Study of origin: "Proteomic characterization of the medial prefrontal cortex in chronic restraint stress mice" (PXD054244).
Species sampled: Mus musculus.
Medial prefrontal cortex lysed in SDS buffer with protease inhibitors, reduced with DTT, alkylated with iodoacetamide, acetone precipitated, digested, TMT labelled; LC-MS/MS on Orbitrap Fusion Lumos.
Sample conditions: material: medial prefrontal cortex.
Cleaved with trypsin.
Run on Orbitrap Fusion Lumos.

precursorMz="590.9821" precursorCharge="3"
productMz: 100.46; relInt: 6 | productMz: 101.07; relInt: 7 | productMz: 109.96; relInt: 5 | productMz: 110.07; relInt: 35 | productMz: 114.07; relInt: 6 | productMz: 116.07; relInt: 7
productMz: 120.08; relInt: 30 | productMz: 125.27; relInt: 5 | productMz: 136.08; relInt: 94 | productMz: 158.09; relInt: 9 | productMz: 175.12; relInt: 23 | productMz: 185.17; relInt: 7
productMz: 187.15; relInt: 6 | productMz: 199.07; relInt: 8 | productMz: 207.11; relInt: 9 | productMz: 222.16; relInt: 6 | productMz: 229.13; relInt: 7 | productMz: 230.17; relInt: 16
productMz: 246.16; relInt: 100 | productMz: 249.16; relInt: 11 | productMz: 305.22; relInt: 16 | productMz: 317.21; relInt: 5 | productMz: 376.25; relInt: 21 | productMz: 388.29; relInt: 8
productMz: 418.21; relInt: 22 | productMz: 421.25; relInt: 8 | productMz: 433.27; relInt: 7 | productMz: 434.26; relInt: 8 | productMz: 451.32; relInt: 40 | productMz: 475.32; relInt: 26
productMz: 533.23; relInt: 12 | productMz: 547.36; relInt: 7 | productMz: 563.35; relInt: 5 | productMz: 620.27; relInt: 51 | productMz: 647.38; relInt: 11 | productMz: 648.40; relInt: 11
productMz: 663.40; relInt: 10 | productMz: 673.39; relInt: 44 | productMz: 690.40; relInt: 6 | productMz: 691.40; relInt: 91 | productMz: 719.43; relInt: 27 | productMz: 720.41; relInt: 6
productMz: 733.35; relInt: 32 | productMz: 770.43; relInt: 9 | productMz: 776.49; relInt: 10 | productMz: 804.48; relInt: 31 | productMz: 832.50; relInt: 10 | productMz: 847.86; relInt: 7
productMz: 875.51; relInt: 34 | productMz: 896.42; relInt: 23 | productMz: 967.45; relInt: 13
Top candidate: (+304.21)-AVDTLAYLSDGDAR (99%)
PTMs: a TMTpro tag on the N-terminus
Bonds covered: 11 of 13
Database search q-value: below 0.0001
Protein match: ATPase WRNIP1 (Wrnip1, Q91XU0)
Protein positions: 423-436
Measured neutral mass: 1769.924 Da
Residues whose order the peaks leave open: D3-T4, G11-D12
Peaks accounted for:
136.08,imm. Y
158.09,y1-NH3
175.12,y1
229.13,y2-NH3
246.16,y2
305.22,tag ion
376.25,b1
418.21,y4
475.32,b2
533.23,y5
620.27,y6
663.40,a4
673.39,b4-H2O
691.40,b4
733.35,y7
776.49,a5
804.48,b5
875.51,b6
896.42,y8
967.45,y9